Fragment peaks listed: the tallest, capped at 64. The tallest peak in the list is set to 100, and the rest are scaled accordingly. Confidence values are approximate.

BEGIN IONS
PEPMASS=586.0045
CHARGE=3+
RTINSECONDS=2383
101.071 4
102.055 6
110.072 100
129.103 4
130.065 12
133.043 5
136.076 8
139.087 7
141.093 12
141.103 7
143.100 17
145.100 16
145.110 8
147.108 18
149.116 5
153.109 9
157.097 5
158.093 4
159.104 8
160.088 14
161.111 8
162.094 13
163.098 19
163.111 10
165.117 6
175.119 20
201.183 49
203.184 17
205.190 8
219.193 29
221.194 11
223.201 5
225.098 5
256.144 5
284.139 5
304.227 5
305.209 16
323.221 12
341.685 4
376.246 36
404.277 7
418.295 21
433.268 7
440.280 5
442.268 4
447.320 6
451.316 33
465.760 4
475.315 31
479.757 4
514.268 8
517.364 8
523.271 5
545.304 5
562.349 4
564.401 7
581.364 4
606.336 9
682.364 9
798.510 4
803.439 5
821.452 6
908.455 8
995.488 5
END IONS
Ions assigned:
110.072,Imm-H
133.043,Imm-C(cam)
418.295,b1
451.316,y1
479.757,b6++
514.268,b7-H2O++
517.364,b2
523.271,b7++
564.401,y2
798.510,y4
803.439,b5-H2O
821.452,b5
Top hit: [+304.2054]-LVC[+57.0215]GSHSFIK[+304.2054], 99%
PTMs: an iTRAQ 8-plex tag on the N-terminus, carbamidomethylation on C3 and an iTRAQ 8-plex tag on K10
Elemental formula: C65[13C]14H130N20[15N]2O20S
Matched intensity: 27%
Bonds covered: 7 of 9
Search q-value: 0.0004
Source protein: Myeloid cell nuclear differentiation antigen (MNDA, P41218)
Taxon: Homo sapiens
Neutral mass: 1754.992 Da
Order taken from the database: C3-S5

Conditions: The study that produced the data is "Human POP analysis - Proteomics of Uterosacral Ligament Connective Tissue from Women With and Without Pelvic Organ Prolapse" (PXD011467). Material from Homo sapiens was analysed. Peptides were produced with trypsin as the protease. For these measurements the instrument was Q Exactive.